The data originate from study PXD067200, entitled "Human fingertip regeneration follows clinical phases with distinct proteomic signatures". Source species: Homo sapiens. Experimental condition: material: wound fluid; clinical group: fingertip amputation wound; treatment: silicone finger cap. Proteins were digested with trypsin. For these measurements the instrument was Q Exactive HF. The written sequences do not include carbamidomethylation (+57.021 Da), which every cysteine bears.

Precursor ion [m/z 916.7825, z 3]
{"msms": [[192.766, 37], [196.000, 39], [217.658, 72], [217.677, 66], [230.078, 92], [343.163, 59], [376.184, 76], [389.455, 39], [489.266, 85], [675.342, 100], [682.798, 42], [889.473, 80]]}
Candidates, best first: {"DNLELQNFLQNCQELTLWINDK": "probable"}
Mods: only the fixed ones
Molecular formula: C120H186N32O40S
Backbone bonds with an ion: 6 of 21
Assignments: 230.078 (b2); 343.163 (b3); 376.184 (y3); 489.266 (y4); 675.342 (y5); 889.473 (y7)